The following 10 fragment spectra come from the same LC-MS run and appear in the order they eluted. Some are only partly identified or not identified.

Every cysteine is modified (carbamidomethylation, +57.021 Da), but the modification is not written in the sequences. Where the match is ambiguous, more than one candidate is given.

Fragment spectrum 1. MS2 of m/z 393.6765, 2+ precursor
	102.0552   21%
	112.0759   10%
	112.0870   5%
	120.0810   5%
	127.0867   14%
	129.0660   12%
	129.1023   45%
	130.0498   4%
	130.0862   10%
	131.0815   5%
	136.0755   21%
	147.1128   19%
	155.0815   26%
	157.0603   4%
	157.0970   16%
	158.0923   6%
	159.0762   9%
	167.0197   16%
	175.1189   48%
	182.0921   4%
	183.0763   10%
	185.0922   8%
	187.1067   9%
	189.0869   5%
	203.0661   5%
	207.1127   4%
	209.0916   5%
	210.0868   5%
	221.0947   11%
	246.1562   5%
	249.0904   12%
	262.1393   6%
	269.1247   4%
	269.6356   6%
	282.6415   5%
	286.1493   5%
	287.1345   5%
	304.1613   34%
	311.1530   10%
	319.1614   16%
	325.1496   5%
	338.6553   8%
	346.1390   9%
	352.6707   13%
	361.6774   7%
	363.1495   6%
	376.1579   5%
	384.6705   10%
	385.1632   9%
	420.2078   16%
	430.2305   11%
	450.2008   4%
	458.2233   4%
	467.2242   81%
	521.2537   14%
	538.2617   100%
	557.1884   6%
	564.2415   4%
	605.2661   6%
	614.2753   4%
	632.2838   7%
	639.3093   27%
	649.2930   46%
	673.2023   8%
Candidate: no peptide assigned

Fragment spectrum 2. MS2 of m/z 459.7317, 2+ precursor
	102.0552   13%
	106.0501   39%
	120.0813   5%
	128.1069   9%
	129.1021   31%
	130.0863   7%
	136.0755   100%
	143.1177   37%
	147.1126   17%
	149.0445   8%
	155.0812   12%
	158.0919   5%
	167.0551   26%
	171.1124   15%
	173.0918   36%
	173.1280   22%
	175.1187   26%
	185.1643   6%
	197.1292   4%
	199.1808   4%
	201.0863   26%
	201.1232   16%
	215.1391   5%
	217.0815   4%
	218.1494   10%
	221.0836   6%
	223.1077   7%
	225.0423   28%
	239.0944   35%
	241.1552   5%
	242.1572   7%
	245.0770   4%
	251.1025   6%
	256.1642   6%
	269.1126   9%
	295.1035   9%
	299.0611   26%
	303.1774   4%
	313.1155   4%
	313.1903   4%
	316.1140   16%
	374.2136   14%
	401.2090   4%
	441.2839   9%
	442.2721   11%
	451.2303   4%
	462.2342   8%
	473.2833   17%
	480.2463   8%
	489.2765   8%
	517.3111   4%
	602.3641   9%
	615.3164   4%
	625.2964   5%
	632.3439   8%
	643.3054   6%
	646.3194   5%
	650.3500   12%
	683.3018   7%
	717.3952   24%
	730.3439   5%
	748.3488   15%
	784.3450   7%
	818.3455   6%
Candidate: unassigned

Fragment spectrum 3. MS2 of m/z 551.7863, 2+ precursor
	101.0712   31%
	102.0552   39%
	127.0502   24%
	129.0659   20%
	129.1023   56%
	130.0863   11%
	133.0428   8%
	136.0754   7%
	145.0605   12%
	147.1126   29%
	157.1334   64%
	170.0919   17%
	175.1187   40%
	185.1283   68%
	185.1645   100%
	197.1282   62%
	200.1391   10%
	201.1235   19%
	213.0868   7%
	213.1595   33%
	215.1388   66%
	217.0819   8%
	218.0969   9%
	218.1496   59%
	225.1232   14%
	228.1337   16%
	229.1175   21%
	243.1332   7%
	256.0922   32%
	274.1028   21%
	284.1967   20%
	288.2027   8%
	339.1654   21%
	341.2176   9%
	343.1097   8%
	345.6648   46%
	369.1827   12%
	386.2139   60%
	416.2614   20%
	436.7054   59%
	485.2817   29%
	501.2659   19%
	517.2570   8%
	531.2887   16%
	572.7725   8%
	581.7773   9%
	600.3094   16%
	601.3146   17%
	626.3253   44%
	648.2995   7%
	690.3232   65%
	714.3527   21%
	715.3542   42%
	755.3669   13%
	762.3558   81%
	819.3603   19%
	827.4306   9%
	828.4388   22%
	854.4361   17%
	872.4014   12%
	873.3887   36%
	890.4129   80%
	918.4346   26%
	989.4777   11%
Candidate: IVQACDQIR
Certainty: highly likely
Next best: -
Formula: C45H79N15O15S
Order not shown by the fragments: A4-C5
Peak assignments:
101.0712 → imm Q
133.0428 → imm C(cam)
175.1187 → y1
185.1645 → a2
213.1595 → b2
288.2027 → y2
341.2176 → b3
416.2614 → y3
436.7054 → y7-H2O 2+
531.2887 → y4
762.3558 → y6
872.4014 → y7-H2O
873.3887 → y7-NH3
890.4129 → y7
989.4777 → y8
Probable co-eluting peptide: GSELNDVPNR/2 at m/z 550.77, with b2 145.0605, b3 274.1028, y3 386.2139, y4 485.2817, y5 600.3094, y6 714.3527, y7 827.4306

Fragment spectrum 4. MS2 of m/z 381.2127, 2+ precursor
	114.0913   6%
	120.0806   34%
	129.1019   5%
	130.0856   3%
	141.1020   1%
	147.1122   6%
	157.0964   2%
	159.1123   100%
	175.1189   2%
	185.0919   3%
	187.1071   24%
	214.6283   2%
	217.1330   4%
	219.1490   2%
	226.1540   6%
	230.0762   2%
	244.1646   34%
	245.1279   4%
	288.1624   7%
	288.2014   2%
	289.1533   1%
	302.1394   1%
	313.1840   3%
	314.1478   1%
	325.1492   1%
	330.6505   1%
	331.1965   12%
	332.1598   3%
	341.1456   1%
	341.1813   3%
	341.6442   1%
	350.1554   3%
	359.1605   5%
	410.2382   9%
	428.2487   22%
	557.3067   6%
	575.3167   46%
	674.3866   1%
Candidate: SVDGAKGK
Certainty: about even
Next best: SVEKGNK [less likely]
Peak assignments under the best match:
129.1019 → y1-H2O
130.0856 → y1-NH3
147.1122 → y1
159.1123 → a2
187.1071 → b2
288.1624 → y6 2+
302.1394 → b3
341.1456 → b4-H2O
359.1605 → b4
557.3067 → y6-H2O
575.3167 → y6
674.3866 → y7

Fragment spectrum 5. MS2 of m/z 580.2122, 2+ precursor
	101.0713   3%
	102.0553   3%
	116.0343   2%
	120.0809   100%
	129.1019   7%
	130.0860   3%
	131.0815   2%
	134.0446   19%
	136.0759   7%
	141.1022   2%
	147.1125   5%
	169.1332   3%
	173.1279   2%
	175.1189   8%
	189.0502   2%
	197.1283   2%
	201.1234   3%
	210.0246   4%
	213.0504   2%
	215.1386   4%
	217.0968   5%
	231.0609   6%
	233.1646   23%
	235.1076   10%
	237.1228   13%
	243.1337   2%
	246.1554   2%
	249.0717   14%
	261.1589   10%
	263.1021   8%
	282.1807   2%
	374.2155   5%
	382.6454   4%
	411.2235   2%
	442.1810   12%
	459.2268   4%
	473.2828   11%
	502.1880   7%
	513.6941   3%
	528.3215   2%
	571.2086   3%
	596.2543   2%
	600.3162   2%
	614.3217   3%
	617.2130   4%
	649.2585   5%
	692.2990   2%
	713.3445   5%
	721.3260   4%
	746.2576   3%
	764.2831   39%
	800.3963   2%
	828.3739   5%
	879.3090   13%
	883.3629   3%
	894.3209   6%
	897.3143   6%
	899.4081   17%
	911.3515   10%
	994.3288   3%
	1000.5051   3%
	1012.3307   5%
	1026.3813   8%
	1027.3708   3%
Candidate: FDDRDDFDD
Certainty: highly likely
Next best: -
Formula: C48H62N12O22
Order not shown by the fragments: F1-D2, D3-D5
Peak assignments:
116.0343 → y1-H2O
120.0809 → imm F
134.0446 → y1
231.0609 → y2-H2O
235.1076 → a2
249.0717 → y2
263.1021 → b2
382.6454 → b6 2+
502.1880 → DDRD internal
513.6941 → b8 2+
571.2086 → precursor-H2O 2+
649.2585 → b5
764.2831 → b6
879.3090 → y7-H2O
883.3629 → a7
894.3209 → b7-NH3
897.3143 → y7
911.3515 → b7
994.3288 → y8-H2O
1026.3813 → b8

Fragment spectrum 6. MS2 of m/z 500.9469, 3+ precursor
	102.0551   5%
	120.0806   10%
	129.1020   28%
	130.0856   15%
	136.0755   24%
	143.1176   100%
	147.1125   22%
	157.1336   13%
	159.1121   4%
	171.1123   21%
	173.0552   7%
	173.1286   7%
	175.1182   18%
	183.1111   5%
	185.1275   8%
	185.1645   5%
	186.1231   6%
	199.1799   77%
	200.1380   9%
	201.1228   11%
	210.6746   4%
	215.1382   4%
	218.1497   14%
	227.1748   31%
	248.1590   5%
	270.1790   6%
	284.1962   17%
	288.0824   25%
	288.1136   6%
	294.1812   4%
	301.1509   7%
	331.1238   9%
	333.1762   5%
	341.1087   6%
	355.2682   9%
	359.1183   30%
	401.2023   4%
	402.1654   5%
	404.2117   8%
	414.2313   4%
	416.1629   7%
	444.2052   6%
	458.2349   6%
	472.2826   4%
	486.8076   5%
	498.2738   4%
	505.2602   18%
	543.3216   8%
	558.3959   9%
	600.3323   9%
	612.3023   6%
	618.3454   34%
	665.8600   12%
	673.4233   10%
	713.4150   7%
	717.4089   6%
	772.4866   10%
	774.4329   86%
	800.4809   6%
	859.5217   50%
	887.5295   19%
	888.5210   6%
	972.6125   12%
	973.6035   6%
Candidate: AVGDDAISVDGKIIK
Certainty: almost certain
Next best: -
Formula: C65H113N17O23
Order not shown by the fragments: A1-V2, G3-A6, G11-I14
Peak assignments:
129.1020 → y1-H2O
130.0856 → y1-NH3
143.1176 → a2
147.1125 → y1
171.1123 → b2
200.1380 → a3
288.0824 → GDD internal
301.1509 → DGK internal
355.2682 → y3-H2O
359.1183 → GDDA internal
414.2313 → DGKI internal
486.8076 → y9 2+
558.3959 → y5
665.8600 → y13 2+
673.4233 → y6
772.4866 → y7
859.5217 → y8
972.6125 → y9

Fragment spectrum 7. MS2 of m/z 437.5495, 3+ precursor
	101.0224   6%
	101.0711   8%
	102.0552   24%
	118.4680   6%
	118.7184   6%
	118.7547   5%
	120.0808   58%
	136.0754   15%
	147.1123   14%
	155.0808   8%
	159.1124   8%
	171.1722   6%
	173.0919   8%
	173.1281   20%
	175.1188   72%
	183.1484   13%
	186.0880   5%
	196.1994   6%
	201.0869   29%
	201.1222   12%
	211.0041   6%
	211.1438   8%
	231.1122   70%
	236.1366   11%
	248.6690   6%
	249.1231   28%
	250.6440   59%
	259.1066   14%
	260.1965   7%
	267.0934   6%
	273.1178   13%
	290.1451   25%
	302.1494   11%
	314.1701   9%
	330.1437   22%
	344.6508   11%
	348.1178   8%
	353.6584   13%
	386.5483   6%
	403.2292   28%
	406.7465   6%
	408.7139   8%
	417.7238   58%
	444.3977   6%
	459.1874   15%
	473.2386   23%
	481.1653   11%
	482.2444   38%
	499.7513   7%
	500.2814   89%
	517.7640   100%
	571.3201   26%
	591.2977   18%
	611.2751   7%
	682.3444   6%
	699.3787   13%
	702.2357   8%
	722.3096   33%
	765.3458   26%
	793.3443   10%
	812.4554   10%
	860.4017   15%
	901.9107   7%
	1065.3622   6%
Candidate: not identified

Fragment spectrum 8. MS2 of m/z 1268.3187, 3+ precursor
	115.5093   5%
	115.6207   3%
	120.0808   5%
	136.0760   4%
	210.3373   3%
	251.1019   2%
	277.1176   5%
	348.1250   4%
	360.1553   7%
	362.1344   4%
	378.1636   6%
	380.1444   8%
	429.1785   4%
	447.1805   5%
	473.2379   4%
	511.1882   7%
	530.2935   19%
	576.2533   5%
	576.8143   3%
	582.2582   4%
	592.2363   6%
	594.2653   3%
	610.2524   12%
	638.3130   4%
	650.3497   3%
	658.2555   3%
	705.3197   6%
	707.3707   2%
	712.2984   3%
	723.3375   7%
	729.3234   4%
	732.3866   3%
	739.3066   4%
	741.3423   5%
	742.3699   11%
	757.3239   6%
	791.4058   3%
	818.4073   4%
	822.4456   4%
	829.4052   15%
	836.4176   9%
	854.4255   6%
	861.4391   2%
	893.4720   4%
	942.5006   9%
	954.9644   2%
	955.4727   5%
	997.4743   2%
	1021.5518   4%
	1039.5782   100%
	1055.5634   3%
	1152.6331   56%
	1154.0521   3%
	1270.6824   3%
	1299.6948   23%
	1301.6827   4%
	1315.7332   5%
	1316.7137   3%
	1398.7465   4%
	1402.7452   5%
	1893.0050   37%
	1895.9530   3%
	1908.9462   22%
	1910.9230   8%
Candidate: unknown

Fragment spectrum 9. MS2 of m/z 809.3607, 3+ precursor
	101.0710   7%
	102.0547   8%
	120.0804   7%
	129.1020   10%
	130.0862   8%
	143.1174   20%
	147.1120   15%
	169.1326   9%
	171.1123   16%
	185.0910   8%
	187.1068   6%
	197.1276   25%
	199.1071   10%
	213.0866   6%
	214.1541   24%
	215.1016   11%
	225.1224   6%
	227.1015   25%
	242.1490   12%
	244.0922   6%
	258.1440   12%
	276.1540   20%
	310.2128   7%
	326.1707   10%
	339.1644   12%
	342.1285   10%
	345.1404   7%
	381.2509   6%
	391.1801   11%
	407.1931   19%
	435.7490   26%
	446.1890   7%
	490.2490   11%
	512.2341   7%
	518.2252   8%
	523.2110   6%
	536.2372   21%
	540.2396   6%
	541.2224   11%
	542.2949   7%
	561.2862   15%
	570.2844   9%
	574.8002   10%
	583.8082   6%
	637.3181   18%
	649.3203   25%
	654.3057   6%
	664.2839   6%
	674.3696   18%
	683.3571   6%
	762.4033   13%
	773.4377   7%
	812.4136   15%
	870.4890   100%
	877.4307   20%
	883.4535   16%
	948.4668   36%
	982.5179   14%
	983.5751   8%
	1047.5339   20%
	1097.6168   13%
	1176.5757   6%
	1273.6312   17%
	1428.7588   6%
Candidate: no reliable match

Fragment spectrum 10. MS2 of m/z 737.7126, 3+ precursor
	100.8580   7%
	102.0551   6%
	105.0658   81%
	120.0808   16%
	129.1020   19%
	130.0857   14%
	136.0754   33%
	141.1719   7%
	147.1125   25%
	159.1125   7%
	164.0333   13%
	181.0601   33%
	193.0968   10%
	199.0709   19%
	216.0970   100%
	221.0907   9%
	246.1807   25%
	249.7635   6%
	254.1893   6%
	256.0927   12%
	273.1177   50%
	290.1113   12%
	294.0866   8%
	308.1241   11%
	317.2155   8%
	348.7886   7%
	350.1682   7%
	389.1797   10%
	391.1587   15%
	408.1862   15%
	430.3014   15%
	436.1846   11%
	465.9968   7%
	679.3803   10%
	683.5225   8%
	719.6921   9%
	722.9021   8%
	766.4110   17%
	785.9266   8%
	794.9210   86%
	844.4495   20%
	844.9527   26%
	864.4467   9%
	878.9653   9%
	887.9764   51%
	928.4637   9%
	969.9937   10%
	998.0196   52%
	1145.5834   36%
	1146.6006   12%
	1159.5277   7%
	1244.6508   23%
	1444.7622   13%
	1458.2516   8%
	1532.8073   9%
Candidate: unidentified

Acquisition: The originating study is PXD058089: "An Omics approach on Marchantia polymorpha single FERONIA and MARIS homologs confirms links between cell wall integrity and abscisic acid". Taxonomy: Marchantia polymorpha. Recorded for this sample: run type: fraction series; material: thallus with rhizoids; pooled conditions: Tak-1, Tak-2, Mpfer-1, Mpmri-1; extract: strong cation exchange fractionation; fraction: SCX fraction 5. Protein digestion was performed with trypsin. Acquisition: HCD on Q Exactive Plus.